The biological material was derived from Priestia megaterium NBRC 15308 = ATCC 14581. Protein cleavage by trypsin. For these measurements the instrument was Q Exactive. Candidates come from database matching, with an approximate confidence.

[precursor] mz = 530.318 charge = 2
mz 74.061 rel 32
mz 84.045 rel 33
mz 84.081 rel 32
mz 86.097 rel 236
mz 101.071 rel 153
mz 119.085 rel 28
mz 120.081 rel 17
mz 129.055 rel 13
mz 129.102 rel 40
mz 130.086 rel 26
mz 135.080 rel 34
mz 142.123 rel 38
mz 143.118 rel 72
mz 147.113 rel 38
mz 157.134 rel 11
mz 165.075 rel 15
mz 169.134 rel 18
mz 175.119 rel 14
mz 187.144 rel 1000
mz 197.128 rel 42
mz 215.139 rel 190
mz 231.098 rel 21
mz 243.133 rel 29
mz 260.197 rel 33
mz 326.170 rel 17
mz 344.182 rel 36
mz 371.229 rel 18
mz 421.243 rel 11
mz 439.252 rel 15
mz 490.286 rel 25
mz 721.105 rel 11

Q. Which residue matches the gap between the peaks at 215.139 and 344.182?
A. For a gap of 129.043, the match is glutamate (E), with residue mass 129.043.

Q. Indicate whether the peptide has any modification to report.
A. No, none.

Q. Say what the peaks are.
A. a2 at 187.144, imm. L/I at 86.097, b2 at 215.139, b2-H2O at 197.128, y1-H2O at 129.102, y1 at 147.113, b3 at 344.182, y2 at 260.197, imm. E-H2O at 84.045, imm. K-NH3 at 84.081, a1 at 74.061, LE internal at 243.133, y1-NH3 at 130.086, y4 at 490.286, TE internal at 231.098, y3-H2O at 371.229, b3-H2O at 326.170, b4-H2O at 439.252

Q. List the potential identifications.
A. TLELLTELK (prob. 99%)

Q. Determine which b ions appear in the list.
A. b2 and b3.